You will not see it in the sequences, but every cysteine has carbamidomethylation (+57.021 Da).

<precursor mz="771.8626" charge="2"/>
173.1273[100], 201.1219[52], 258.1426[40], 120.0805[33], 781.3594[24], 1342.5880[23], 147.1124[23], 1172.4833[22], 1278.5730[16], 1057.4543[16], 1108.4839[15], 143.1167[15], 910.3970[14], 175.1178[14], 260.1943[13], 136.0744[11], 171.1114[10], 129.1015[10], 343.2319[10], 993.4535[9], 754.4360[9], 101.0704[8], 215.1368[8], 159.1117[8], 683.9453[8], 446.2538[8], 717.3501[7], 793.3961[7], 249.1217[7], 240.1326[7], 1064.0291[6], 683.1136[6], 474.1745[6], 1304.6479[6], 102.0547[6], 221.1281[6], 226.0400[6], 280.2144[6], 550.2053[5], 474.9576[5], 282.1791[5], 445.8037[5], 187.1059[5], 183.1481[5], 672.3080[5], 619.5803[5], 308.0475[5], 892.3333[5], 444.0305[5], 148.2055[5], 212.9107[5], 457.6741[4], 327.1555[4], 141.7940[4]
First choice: TVGLDFEGMM[Oxidation]ADIK (confidence 50%); or TVGLDFEGM[Oxidation]MADIK (confidence 45%)
The site of the modification is ambiguous.
Observed mass: 1541.711 Da
Identified fragments for the leading candidate:
Imm-E: 102.0547
Imm-F: 120.0805
y1-H2O: 129.1015
int GL-CO: 143.1167
y1: 147.1124
int GL: 171.1114
a2: 173.1273
b2: 201.1219
b3-H2O: 240.1326
b3: 258.1426
y2: 260.1943
y4: 446.2538
y7-CH4SO: 717.3501
y7: 781.3594
y8: 910.3970
y9: 1057.4543
y10-CH4SO: 1108.4839
y10: 1172.4833
y12: 1342.5880

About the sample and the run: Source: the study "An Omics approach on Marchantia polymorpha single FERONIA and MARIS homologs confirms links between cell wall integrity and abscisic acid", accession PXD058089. Sample from Marchantia polymorpha. Sample conditions: run type: fraction series; material: thallus with rhizoids; pooled conditions: Tak-1, Tak-2, Mpfer-1, Mpmri-1; extract: strong cation exchange fractionation; fraction: SCX fraction 6. The protein sample was treated with trypsin for digestion. Setup: Q Exactive Plus, HCD.